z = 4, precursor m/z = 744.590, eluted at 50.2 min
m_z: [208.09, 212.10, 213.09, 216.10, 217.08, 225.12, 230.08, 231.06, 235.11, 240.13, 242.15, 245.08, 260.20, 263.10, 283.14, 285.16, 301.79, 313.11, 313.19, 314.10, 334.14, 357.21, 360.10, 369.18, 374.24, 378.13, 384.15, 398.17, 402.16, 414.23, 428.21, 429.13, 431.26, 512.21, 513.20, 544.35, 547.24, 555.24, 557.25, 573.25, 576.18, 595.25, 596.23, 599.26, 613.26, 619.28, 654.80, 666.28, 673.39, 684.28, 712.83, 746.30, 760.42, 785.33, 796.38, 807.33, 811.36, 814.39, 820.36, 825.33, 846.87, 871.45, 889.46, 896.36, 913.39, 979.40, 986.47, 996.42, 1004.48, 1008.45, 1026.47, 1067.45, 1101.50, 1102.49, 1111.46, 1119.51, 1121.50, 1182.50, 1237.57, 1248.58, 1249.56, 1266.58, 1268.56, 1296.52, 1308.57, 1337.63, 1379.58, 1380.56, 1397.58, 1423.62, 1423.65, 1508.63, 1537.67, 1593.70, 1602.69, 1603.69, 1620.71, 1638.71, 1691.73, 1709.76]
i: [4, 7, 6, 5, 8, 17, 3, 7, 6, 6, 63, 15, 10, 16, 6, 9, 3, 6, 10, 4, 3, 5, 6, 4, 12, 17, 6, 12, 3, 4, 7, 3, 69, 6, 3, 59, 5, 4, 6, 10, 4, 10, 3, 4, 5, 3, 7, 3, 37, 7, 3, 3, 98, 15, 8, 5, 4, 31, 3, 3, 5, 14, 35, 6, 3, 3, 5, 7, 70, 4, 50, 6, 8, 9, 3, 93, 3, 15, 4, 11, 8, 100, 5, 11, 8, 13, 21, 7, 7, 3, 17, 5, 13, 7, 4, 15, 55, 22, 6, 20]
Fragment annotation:
260.20	y_2
374.24	y_3
431.26	y_4
544.35	y_5
673.39	y_6
760.42	y_7
889.46	y_8
1004.48	y_9
1119.51	y_10
1266.58	y_11
1337.63	y_12
242.15	b_2
313.19	b_3
428.21	b_4
557.25	b_5
814.39	b_7
1026.47	b_9
1237.57	b_11
619.28	b_11++
654.80	b_12++
1423.62	b_13
1537.67	b_14
1638.71	b_15
1709.76	b_16
357.21	y_3-NH3
414.23	y_4-NH3
871.45	y_8-H2O
986.47	y_9-H2O
1101.50	y_10-H2O
1102.49	y_10-NH3
1248.58	y_11-H2O
1249.56	y_11-NH3
225.12	b_2-NH3
796.38	b_7-H2O
1620.71	b_15-H2O
811.36	b_15-NH3++
1691.73	b_16-H2O
846.87	b_16-NH3++
212.10	int. PN
213.09	int. PD
216.10	int. NT
217.08	int. ES
230.08	int. DN
231.06	int. DD
235.11	int. FD-CO
245.08	int. DE
263.10	int. FD
283.14	int. PNA
285.16	int. LGN
334.14	int. AFD
360.10	int. DDE
378.13	int. FDD
398.17	int. DPNA
402.16	int. ADNT
512.21	int. PNADN
613.26	int. PNADNT
Rank 1: IQADEKEPDPNADNTAFDDESELGNLK
Confidence in the match: almost certain
Close rivals: none
Explained intensity: 80%
Cleavages seen: 21 of 26
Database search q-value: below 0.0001
Protein: Ubiquitin-activating enzyme E1 1 (SMACR_01774, A0A8S9A3E3)

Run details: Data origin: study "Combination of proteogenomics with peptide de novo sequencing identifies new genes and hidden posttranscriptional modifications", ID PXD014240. The sample originates from Sordaria macrospora. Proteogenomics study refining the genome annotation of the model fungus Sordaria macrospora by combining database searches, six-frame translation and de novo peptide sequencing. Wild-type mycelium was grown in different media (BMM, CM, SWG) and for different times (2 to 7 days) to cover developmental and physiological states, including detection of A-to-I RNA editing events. Conditions of this sample: strain: R19027 (wild type); genotype: wild type; genome: PRJNA391581; material: mycelium; time: 7 days; medium: BMM liquid medium; method: trypsin digestion, pH 8. The proteins were cleaved with trypsin.